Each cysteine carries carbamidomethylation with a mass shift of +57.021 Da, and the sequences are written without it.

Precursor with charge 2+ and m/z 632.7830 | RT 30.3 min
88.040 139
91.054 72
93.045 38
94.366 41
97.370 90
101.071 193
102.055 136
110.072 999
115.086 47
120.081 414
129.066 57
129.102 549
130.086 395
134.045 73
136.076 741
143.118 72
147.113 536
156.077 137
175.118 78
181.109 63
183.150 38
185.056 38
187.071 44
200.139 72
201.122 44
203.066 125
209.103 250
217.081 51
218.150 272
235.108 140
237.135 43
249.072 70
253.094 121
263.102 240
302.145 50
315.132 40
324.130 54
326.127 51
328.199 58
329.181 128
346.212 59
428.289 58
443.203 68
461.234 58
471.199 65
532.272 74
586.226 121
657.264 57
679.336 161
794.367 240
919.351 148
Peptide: FDAHDFADQAK, probability 0.99
Molecular formula: C56H77N15O19
Precursor error: -0.4 ppm
Intensity explained: 73%
Protein: UDP-N-acetylmuramoyl-tripeptide--D-alanyl-D-alanine ligase (murF, P11880)
Protein positions: 48-58
Species: Escherichia coli
Precursor neutral mass: 1263.551 Da
Assigned peaks: 88.040 [imm D], 101.071 [imm Q], 110.072 [imm H], 120.081 [imm F], 129.102 [y1-H2O], 130.086 [y1-NH3], 147.113 [y1], 181.109 [int. AH-CO], 187.071 [int. DA], 200.139 [y2-H2O], 201.122 [y2-NH3], 209.103 [int. AH], 218.150 [y2], 235.108 [a2], 253.094 [int. HD], 263.102 [b2], 315.132 [int. ADQ], 324.130 [int. DAH], 328.199 [y3-H2O], 329.181 [y3-NH3], 346.212 [y3], 443.203 [a4], 461.234 [y4], 471.199 [b4], 532.272 [y5], 586.226 [b5], 679.336 [y6], 794.367 [y7], 919.351 [b8]

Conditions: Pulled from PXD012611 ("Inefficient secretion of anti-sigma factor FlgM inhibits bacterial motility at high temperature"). Source species: Escherichia coli. Experimental condition: run type: fraction series; material: cells; pool: peptides of all growth temperatures (37°C and 42°C); extract: high pH reversed-phase peptide fraction. Cleaved with trypsin. The data come from Q Exactive.